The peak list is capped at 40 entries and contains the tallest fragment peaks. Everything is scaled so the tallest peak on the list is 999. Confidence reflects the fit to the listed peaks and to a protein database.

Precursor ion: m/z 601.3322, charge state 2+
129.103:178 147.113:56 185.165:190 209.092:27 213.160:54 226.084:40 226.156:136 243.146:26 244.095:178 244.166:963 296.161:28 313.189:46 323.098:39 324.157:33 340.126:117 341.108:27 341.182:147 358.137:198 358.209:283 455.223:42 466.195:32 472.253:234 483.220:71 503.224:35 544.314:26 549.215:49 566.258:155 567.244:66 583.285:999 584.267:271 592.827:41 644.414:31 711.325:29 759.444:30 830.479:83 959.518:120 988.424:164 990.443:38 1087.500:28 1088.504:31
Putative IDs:
  NKEADLVIGSR: fairly confident, 90%
Formula: C50H88N16O18
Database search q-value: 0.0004
Protein match: Glycosyl transferase, family 2 (MMP0359, Q6M0B2)
Residues: 101-111
Neutral mass: 1200.650 Da
Order taken from the database: L6-R11
Fragment assignments: 959.52 is y9; 830.48 is y8; 592.83 is precursor-NH3++; 644.41 is y6; 759.44 is y7; 243.15 is b2; 544.31 is y10++

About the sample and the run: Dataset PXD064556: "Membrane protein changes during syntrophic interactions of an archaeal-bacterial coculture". Organisms in this study: Nitratidesulfovibrio vulgaris str. Hildenborough and Methanococcus maripaludis S2. Sample details: treatment: monoculture; material: whole cells; medium: CCMA medium, anaerobic, 37 °C; time: stationary phase. Enzyme used for proteolysis: trypsin. For these measurements the instrument was Orbitrap Exploris 480 and fragmentation was done by HCD.